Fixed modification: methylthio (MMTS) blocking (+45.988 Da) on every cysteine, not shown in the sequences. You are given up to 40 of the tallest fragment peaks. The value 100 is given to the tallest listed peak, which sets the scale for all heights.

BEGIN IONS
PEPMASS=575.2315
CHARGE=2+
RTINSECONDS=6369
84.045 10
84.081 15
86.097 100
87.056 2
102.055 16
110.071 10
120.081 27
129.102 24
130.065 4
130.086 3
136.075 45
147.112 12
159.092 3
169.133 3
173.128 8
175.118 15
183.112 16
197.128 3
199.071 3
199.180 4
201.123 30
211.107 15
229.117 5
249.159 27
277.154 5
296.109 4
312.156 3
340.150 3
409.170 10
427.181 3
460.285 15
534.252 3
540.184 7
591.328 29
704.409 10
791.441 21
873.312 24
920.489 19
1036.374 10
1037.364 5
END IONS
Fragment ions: 147.112: y1 +K | 296.109: y2 +C | 540.184: y4 +DE | 873.312: y7 +GFE | 1036.374: y8 +Y | 277.154: b2 +IY | 129.102: y1-H2O | 130.086: y1-NH3 | 249.159: a2 | 84.045: imm. E-H2O | 84.081: imm. K-NH3 | 86.097: imm. L/I | 102.055: imm. E | 120.081: imm. F | 136.075: imm. Y
Likeliest peptide: IYGFEDECK
Match probability: 0.99
Chemical formula: C50H72N10O17S2; Calculated mass: 1148.4518 Da; Precursor mass error: -2.9 ppm; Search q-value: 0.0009; Source protein: Serine/threonine-protein phosphatase T (PPT1, P53043); Position in protein: 319-327; Organism: Saccharomyces cerevisiae; Neutral mass: 1148.448 Da; Residues whose order the peaks leave open: G3-E5, D6-E7
Further peaks fit a co-eluting peptide: EVESLMTLAR (2+, m/z 574.80): 175.118: y1 | 229.117: b2 | 460.285: y4 | 591.328: y5 | 704.409: y6 | 791.441: y7 | 920.489: y8

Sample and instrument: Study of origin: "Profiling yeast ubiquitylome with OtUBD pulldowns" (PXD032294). The sample analysed here came from Saccharomyces cerevisiae. The sample: material: whole cell lysate, affinity pulldown eluate; medium: YPD; time: mid-exponential phase. Enzyme used for proteolysis: trypsin. MS instrument: Q Exactive.